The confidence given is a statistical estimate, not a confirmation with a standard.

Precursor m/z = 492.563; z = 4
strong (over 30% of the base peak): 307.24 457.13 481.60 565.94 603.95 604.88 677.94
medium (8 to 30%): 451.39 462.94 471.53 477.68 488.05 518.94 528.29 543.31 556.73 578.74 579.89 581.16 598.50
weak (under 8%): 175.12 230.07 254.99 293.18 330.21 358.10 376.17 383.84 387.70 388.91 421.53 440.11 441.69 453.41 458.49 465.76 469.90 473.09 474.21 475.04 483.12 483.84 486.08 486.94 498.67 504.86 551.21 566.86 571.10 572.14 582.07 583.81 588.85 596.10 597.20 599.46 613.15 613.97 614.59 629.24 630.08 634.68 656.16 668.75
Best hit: (+229.16)-GAVRPTAFK(+229.16)PVLPR - almost certain, 99%
Modifications: a TMT 6/10/11-plex tag on the N-terminus and a TMT 6/10/11-plex tag on K9; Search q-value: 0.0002
Peak labels:
mz,ion
307.24,b(4) 2+
358.10,b(2)
457.13,b(3)
462.94,b(9) 3+
488.05,precursor-H2O 4+
528.29,b(11) 3+
543.31,y(7) 2+
565.94,b(12) 3+
578.74,y(8) 2+
581.16,y(5)
582.07,y(5) isotope
598.50,b(13) 3+
613.15,b(4)
677.94,y(10) 2+

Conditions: The sample originates from Mus musculus. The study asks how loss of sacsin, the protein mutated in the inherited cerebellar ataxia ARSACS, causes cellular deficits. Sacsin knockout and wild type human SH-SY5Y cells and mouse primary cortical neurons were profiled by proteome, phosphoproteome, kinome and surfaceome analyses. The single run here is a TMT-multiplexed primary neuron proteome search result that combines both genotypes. Proteins were digested with trypsin. Fragmentation was carried out by CID. Fragment masses are of low resolution, good to about 0.5 m/z.